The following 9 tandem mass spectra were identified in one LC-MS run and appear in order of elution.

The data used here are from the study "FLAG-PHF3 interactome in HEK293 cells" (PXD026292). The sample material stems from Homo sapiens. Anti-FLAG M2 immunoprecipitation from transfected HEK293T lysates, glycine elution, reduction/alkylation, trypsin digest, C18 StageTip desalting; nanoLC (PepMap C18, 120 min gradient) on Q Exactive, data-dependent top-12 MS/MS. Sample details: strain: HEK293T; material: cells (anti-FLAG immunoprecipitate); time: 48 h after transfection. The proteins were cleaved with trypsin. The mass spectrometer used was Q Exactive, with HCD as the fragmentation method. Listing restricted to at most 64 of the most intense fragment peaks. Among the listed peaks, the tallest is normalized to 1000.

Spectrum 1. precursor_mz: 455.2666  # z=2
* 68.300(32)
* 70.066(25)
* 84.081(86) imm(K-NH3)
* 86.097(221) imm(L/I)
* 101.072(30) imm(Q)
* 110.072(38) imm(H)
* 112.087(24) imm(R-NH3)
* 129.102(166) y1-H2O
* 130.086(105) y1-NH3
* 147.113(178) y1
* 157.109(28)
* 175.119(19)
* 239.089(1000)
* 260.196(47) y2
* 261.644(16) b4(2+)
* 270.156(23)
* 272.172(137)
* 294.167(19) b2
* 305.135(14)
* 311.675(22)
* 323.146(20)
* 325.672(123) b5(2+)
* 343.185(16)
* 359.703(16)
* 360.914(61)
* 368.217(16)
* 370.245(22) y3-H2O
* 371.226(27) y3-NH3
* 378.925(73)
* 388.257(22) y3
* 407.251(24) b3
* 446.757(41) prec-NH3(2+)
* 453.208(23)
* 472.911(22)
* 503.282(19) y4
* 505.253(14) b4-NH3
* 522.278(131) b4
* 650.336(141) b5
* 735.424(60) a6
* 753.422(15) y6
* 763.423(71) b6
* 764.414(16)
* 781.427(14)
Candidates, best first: {"RHIDQLK": "99%"}
Modified residues: none
Calculated mass: 908.5192 Da
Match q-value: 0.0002
Protein's organism: Homo sapiens
Precursor neutral mass: 908.519 Da

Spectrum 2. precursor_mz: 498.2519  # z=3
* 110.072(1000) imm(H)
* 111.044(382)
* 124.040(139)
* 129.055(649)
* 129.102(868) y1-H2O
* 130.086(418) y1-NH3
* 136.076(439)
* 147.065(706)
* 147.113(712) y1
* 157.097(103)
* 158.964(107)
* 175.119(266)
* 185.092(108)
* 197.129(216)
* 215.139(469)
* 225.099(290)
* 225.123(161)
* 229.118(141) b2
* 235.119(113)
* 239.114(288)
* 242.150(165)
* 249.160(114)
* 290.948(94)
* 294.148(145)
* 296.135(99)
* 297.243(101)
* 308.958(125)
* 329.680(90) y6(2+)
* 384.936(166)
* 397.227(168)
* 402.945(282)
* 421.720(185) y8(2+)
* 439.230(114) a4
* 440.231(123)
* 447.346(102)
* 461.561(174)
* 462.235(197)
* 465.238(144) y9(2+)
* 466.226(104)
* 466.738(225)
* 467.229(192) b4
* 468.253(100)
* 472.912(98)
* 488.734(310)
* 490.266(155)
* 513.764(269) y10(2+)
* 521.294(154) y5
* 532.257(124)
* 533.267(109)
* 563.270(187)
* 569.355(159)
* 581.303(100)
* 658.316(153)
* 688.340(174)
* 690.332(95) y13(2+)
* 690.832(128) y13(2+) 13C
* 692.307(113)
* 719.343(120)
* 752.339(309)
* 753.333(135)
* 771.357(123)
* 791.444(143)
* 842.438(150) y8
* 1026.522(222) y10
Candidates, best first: {"IDTHPSPSHSSTVK": "99%"}
Modified residues: none
Calculated mass: 1491.7318 Da
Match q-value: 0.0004
Protein's organism: Homo sapiens
Precursor neutral mass: 1491.734 Da

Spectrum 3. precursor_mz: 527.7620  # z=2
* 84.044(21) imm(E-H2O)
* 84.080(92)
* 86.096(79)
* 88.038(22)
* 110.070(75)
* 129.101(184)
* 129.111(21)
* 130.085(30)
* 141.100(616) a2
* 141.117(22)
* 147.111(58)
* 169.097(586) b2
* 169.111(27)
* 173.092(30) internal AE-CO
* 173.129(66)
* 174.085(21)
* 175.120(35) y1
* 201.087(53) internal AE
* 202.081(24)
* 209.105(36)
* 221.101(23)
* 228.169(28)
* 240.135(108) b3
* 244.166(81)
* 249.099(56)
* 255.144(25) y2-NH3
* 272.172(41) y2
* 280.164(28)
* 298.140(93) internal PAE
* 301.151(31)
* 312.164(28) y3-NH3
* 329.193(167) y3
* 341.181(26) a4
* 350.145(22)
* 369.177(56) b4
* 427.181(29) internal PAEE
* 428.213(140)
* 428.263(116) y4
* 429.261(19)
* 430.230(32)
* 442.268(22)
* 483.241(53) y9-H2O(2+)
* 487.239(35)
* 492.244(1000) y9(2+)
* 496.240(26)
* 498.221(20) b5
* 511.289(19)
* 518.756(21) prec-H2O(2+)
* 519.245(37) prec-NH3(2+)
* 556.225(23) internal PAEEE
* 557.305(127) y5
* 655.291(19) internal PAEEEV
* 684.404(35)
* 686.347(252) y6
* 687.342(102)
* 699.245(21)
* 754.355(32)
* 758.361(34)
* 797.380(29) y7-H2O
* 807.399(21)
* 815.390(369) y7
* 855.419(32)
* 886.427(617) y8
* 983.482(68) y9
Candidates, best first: {"APAEEEVGPR": "99%"}
Modified residues: none
Calculated mass: 1053.5091 Da
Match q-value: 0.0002
Protein's organism: Homo sapiens
Precursor neutral mass: 1053.509 Da

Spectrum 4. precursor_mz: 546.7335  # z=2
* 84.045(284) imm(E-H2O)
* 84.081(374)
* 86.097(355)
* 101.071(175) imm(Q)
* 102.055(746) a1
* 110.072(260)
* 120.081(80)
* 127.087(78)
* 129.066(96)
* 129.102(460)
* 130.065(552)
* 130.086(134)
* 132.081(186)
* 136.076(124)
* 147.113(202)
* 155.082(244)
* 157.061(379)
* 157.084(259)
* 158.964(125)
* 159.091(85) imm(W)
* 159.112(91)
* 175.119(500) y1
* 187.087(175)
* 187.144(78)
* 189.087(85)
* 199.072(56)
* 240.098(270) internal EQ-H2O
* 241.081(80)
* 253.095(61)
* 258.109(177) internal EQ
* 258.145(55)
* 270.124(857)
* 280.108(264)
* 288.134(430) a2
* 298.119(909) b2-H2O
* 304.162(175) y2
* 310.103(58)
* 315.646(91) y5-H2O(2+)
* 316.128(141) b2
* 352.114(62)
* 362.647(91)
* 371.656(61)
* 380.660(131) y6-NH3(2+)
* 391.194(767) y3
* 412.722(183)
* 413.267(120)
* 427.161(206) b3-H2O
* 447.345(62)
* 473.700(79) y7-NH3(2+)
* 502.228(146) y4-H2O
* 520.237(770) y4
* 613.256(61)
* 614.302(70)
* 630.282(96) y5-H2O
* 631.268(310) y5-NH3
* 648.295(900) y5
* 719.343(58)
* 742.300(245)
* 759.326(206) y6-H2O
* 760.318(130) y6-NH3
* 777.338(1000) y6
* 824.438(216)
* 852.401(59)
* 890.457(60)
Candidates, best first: {"EWEQESER": "99%"}
Modified residues: none
Calculated mass: 1091.4520 Da
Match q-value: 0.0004
Protein's organism: Homo sapiens
Precursor neutral mass: 1091.452 Da

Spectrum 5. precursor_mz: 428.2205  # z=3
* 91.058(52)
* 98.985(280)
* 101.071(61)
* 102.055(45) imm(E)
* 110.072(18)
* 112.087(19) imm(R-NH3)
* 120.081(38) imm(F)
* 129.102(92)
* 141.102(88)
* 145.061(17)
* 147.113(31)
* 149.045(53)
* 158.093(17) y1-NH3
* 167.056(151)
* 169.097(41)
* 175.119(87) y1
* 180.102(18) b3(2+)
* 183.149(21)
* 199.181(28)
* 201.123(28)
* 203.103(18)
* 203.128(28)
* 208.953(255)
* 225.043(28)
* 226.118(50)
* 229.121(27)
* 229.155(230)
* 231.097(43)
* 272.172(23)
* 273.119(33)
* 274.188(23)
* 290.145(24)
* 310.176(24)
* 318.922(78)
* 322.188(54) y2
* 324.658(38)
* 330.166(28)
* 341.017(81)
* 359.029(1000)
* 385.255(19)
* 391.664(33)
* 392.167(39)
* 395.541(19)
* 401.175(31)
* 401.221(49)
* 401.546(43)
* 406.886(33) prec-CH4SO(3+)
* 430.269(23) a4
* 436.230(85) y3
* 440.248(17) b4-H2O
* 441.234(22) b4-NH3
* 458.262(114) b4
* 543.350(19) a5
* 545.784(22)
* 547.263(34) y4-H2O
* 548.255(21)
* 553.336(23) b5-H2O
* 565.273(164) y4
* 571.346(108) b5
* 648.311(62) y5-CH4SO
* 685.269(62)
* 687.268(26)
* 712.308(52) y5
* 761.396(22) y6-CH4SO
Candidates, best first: {"KTEVLM(+15.99)ENFR": "99%"}
Modified residues: oxidation on M6
Calculated mass: 1281.6387 Da
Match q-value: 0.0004
Protein's organism: Homo sapiens
Precursor neutral mass: 1281.640 Da

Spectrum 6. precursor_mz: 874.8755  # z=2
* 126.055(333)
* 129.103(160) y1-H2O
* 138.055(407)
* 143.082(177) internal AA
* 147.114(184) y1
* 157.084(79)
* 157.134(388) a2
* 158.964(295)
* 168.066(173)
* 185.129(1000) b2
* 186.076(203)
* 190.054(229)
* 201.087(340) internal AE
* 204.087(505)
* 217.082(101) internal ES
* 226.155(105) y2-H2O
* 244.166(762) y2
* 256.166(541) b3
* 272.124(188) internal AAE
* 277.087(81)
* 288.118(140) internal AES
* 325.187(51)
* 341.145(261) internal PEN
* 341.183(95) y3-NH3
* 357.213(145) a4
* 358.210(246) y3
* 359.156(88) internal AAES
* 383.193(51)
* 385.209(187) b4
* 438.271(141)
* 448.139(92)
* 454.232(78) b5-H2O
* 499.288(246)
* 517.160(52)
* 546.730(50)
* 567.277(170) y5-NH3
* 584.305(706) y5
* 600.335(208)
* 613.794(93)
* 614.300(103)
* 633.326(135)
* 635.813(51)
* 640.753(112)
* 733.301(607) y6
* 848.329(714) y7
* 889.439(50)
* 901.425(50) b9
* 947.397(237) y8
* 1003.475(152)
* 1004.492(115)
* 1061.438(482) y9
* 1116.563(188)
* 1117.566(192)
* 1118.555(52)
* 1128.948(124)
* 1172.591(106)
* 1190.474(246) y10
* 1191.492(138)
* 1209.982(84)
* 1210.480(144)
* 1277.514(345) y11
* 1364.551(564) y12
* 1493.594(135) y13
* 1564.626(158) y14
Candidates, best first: {"IAAESSENVDC(+45.99)PENPK": "99%"}
Modified residues: methylthio (MMTS) blocking on C11
Calculated mass: 1747.7393 Da
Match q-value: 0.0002
Protein's organism: Homo sapiens
Precursor neutral mass: 1747.736 Da

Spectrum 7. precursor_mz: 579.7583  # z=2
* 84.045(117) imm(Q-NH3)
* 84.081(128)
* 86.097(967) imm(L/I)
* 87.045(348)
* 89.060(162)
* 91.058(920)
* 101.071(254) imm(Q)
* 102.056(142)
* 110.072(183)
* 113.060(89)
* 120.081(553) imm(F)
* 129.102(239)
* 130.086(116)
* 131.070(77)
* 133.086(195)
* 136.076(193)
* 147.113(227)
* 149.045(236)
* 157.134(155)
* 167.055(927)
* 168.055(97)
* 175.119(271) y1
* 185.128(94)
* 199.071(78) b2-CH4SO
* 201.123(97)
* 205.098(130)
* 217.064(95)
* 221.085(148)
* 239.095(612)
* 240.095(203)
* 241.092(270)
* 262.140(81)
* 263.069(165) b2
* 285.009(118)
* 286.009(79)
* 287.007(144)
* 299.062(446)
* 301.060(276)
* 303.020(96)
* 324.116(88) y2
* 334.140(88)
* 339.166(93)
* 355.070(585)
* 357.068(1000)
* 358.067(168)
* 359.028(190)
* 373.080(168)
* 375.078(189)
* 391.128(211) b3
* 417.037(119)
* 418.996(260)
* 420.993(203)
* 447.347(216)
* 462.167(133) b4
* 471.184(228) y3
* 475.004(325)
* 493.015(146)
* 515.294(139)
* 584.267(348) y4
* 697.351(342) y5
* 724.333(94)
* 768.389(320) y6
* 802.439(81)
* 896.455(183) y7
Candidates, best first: {"M(+15.99)DQAIIFC(+45.99)R": "99%"}
Modified residues: oxidation on M1 and methylthio (MMTS) blocking on C8
Calculated mass: 1157.5032 Da
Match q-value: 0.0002
Protein's organism: Homo sapiens
Precursor neutral mass: 1157.502 Da

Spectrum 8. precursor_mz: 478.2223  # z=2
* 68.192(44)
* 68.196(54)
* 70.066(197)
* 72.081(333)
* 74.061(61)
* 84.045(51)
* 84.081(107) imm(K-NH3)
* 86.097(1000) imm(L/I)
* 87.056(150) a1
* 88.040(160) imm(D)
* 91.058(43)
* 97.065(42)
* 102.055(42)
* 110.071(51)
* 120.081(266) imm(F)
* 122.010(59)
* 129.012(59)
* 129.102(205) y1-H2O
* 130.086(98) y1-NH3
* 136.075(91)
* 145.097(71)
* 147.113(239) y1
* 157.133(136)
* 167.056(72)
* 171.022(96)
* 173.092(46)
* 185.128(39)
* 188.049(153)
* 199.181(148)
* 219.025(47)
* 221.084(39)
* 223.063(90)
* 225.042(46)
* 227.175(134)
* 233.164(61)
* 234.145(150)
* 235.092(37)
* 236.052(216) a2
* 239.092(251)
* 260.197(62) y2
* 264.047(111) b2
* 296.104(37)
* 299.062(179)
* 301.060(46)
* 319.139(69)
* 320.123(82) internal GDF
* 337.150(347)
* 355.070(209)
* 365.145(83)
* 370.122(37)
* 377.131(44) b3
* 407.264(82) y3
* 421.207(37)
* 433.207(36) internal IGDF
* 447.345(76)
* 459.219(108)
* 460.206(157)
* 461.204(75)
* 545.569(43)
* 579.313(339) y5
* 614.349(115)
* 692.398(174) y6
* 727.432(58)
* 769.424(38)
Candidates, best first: {"NC(+45.99)IGDFLK": "99%"}
Modified residues: methylthio (MMTS) blocking on C2
Calculated mass: 954.4303 Da
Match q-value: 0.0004
Protein's organism: Homo sapiens
Precursor neutral mass: 954.430 Da

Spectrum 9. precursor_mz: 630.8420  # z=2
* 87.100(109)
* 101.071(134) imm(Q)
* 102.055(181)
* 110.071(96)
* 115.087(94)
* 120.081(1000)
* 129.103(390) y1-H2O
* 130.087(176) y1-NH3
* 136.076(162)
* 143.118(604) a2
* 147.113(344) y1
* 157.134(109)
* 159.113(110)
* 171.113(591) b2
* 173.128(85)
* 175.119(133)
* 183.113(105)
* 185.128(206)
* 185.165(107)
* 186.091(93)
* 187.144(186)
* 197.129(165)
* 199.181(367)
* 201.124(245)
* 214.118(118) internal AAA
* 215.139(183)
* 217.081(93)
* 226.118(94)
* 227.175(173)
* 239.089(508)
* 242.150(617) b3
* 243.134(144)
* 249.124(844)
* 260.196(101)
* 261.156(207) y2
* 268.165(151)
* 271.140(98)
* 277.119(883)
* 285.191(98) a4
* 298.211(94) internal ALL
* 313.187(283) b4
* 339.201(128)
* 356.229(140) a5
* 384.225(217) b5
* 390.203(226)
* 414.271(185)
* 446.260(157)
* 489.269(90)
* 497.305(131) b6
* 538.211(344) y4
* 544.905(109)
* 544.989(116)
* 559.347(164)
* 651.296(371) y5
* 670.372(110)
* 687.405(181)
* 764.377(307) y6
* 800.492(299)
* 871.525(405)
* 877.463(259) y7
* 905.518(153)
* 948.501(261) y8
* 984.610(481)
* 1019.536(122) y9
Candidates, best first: {"GLAAALLLC(+45.99)QNK": "99%"}
Modified residues: methylthio (MMTS) blocking on C9
Calculated mass: 1259.6730 Da
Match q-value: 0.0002
Protein's organism: Homo sapiens
Precursor neutral mass: 1259.669 Da
Probably co-isolated: FELALQLGELK, charge 2, m/z 630.86; its peaks: y2 260.196, b2 277.119, b3 390.203, y4 446.260, y5 559.347, y6 687.405, y7 800.492, y8 871.525, y9 984.610